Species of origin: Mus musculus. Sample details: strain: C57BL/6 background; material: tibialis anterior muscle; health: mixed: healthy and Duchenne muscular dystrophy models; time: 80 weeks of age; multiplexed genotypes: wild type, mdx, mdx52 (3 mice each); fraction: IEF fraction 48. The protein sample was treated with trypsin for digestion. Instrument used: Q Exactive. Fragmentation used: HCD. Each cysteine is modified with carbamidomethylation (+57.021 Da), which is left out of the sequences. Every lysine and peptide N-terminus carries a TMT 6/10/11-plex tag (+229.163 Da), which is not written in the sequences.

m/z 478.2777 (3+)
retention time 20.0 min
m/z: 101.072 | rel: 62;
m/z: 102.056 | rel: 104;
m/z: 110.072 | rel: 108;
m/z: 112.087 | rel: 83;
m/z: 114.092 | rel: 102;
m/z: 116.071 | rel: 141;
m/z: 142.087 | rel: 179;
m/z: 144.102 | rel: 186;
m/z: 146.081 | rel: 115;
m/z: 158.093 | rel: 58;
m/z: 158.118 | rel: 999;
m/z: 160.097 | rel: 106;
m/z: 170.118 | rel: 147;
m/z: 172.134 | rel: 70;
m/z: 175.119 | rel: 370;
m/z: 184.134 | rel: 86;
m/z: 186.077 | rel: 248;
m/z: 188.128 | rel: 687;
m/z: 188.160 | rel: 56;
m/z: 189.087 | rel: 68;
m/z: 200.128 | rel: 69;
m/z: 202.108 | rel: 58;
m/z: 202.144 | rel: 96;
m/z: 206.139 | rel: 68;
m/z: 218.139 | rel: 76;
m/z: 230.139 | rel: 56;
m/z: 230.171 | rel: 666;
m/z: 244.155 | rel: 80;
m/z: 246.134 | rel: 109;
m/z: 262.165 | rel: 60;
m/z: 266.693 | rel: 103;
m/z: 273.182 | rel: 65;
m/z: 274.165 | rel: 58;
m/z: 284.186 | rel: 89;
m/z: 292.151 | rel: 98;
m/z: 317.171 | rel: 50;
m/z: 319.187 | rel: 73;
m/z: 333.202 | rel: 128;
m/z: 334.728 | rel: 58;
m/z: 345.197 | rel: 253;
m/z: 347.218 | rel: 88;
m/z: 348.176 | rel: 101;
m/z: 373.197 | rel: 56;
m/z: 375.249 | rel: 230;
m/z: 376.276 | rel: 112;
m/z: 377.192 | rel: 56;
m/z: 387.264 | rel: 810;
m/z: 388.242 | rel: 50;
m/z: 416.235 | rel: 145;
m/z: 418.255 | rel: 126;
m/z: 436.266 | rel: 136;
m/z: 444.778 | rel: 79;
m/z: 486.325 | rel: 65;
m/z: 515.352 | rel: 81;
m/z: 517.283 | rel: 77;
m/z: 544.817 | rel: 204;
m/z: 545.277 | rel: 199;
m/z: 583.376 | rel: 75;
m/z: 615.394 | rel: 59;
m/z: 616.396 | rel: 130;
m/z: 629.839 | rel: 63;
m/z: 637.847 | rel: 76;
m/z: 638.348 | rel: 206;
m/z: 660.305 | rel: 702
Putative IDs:
1) DAEDLQKR	high
Chemical formula: C55[13C]8H107N15[15N]2O20
Calculated mass: 1431.8087 Da
Error: +1.8 ppm
Matched intensity: 41%
Order taken from the database: L5-Q6
Identified fragments: 387.26 y4^2, 660.31 b4, 230.17 whole tag, 175.12 y1, 345.20 b1, 544.82 y7^2, 545.28 b3, 416.24 b2, 436.27 y5-17^2, 102.06 Imm-E, 266.69 y2^2, 112.09 Imm-R-17, 515.35 y2-17, 444.78 y5^2, 517.28 a3, 101.07 Imm-Q, 158.09 y1-17, 388.24 a2